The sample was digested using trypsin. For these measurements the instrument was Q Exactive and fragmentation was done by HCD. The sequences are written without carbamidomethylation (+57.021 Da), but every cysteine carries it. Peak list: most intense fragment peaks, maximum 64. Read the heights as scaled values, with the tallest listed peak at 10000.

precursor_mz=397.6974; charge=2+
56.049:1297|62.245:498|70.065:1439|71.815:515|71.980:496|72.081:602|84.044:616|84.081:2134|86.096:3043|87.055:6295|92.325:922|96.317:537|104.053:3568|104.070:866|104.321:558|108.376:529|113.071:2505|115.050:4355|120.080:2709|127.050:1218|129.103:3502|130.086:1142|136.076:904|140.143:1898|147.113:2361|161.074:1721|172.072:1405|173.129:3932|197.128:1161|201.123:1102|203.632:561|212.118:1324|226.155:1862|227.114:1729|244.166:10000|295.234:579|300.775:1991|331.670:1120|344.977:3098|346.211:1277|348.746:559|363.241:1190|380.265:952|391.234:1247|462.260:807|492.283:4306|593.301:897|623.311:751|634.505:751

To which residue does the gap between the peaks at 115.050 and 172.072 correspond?
Here the gap is 57.022, a match for glycine (G) with its residue mass of 57.021.

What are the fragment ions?
70.065 (imm. P); 84.081 (imm. K-NH3); 87.055 (a2); 104.053 (imm. M); 115.050 (b2); 120.080 (imm. F); 129.103 (y1-H2O); 130.086 (y1-NH3); 147.113 (y1); 172.072 (b3); 226.155 (y2-H2O); 244.166 (y2); 331.670 (y6-H2O^2); 391.234 (y3); 492.283 (y4)

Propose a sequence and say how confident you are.
GGGMTFPK [99%]

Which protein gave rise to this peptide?
Probable protein phosphatase 2C 46 (PP2C46, Q9SD12, Arabidopsis thaliana), residues 370 to 377; the same sequence is also encoded elsewhere (other genes: 3).